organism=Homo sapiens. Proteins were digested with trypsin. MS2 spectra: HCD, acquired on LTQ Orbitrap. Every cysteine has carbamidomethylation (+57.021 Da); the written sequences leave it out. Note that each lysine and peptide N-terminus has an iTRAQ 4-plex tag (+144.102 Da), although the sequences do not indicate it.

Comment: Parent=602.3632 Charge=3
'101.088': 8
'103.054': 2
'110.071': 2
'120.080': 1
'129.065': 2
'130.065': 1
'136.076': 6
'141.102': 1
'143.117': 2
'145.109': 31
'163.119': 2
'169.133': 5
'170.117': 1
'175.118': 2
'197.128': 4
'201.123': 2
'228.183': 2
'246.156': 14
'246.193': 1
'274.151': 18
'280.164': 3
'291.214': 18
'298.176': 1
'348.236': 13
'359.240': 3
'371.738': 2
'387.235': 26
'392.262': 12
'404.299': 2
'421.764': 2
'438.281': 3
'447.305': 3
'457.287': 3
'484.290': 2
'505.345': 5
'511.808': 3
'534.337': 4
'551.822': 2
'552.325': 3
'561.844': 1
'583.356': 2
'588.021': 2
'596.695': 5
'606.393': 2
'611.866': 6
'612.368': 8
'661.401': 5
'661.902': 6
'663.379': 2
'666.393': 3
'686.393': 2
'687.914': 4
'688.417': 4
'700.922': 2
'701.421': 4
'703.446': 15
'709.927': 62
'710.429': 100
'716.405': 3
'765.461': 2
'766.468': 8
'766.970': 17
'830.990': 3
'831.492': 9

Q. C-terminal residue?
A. K, that is, lysine.

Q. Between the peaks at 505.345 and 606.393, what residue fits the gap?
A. Subtraction gives 101.048, which matches the residue mass of threonine (T) (101.048).

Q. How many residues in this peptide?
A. Number of residues: 13.

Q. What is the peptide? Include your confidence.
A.
1) EIPVTVYRPTLTK: very high

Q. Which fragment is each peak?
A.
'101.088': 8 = n/a
'103.054': 2 = n/a
'110.071': 2 = n/a
'120.080': 1 = n/a
'129.065': 2 = n/a
'130.065': 1 = n/a
'136.076': 6 = Y immonium
'141.102': 1 = n/a
'143.117': 2 = n/a
'145.109': 31 = whole tag
'163.119': 2 = n/a
'169.133': 5 = internal-PV-CO
'170.117': 1 = n/a
'175.118': 2 = n/a
'197.128': 4 = internal-PV
'201.123': 2 = internal-VT
'228.183': 2 = n/a
'246.156': 14 = a_1+
'246.193': 1 = n/a
'274.151': 18 = b_1+
'280.164': 3 = internal-PVT-H2O
'291.214': 18 = y_1+
'298.176': 1 = internal-PVT
'348.236': 13 = n/a
'359.240': 3 = a_2+
'371.738': 2 = n/a
'387.235': 26 = b_2+
'392.262': 12 = y_2+
'404.299': 2 = n/a
'421.764': 2 = y_6-NH3++
'438.281': 3 = n/a
'447.305': 3 = n/a
'457.287': 3 = n/a
'484.290': 2 = b_3+
'505.345': 5 = y_3+
'511.808': 3 = y_7++
'534.337': 4 = n/a
'551.822': 2 = b_8++
'552.325': 3 = b_8++ isotope
'561.844': 1 = n/a
'583.356': 2 = b_4+
'588.021': 2 = n/a
'596.695': 5 = n/a
'606.393': 2 = y_4+
'611.866': 6 = y_9++
'612.368': 8 = y_9++ isotope
'661.401': 5 = y_10++
'661.902': 6 = y_10++ isotope
'663.379': 2 = n/a
'666.393': 3 = b_5-H2O+
'686.393': 2 = n/a
'687.914': 4 = n/a
'688.417': 4 = n/a
'700.922': 2 = y_11-H2O++
'701.421': 4 = n/a
'703.446': 15 = y_5+
'709.927': 62 = y_11++
'710.429': 100 = y_11++ isotope
'716.405': 3 = internal-PVTVYR
'765.461': 2 = b_6-H2O+
'766.468': 8 = y_12++
'766.970': 17 = n/a
'830.990': 3 = n/a
'831.492': 9 = n/a

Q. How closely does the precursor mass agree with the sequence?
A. Taking 602.3640 as the calculated m/z, the error equals -1.3 ppm.